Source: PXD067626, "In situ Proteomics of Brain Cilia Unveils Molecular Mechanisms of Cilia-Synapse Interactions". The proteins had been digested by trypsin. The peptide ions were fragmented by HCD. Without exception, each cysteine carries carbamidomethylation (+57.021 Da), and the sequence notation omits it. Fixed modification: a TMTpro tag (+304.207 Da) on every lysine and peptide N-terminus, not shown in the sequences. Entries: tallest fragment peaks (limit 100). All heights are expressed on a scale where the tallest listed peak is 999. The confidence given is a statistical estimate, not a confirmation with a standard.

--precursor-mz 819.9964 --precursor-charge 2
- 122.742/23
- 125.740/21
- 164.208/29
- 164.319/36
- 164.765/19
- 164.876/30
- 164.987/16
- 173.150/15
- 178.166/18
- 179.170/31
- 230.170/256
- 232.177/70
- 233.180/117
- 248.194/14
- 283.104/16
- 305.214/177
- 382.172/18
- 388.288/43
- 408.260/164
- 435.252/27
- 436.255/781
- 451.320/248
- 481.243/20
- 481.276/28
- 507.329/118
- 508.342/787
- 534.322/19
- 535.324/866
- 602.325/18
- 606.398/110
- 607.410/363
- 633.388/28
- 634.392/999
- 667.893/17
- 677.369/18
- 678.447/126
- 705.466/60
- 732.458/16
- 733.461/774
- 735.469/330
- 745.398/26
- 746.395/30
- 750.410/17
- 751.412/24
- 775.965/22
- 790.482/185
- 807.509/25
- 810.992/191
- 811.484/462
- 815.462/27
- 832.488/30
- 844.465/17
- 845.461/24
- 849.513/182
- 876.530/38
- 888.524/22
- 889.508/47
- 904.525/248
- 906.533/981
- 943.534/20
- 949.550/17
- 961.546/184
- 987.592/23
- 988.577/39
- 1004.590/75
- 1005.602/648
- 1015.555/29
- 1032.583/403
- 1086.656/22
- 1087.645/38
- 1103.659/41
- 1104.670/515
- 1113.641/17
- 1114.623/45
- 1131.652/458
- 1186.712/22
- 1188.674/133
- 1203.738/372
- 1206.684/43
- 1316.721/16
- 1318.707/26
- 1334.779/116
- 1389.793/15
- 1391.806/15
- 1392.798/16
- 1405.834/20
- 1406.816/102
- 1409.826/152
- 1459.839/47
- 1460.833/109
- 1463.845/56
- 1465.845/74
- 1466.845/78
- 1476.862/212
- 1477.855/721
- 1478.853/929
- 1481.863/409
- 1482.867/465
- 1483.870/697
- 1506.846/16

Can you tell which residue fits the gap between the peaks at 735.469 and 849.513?
The interval measures 114.044 and matches asparagine (N), residue mass 114.043.

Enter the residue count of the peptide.
Its length is 11 residues.

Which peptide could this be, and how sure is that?
MVVVGNGAVGK
P(correct): 0.99
Other candidates: none in contention

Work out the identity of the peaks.
305.214: intact tag
408.260: a1
436.255: b1
451.320: y1
507.329: a2
508.342: y2
535.324: b2
606.398: a3
607.410: y3
634.392: b3
678.447: y4
705.466: a4
733.461: b4
735.469: y5
790.482: b5
810.992: precursor-H2O²⁺
811.484: precursor-NH3²⁺
832.488: y6-NH3
849.513: y6
876.530: a6
889.508: y7-NH3
904.525: b6
906.533: y7
943.534: b7-H2O
961.546: b7
988.577: y8-NH3
1004.590: a8
1005.602: y8
1015.555: b8-NH3
1032.583: b8
1087.645: y9-NH3
1103.659: a9
1104.670: y9
1113.641: b9-H2O
1114.623: b9-NH3
1131.652: b9
1186.712: y10-NH3
1188.674: b10
1203.738: y10